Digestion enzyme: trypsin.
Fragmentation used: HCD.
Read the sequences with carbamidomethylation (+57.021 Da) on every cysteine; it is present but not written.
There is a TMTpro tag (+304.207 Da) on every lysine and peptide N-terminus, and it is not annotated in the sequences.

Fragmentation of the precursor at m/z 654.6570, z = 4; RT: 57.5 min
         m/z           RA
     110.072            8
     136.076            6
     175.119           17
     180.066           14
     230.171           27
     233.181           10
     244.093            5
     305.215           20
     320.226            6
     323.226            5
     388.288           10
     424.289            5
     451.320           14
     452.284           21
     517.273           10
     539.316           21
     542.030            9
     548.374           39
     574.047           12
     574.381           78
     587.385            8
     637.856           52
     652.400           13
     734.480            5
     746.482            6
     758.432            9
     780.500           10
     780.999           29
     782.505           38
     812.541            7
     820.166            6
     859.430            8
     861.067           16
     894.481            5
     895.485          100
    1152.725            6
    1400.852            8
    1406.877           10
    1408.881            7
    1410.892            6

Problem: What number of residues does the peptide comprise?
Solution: Peptide length = 12 residues.

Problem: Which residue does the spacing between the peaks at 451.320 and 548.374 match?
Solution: That is a gap of 97.054, so it matches proline (P) (residue mass 97.053).

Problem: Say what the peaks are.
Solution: 451.320 [y1 +K], 548.374 [y2 +P], 812.541 [y6^2], 542.030 [y6^3], 861.067 [y7^2 +P], 574.381 [y7^3], 452.284 [b1 +F], 539.316 [b2 +S], 652.400 [b3 +L], 895.485 [b5 +QD], 424.289 [a1], 244.093 [internal QD], 305.215 [tag ion]

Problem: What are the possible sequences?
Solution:
* FSLQDPPNKKPK | 99%

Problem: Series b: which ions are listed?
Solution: b1, b2, b3 and b5.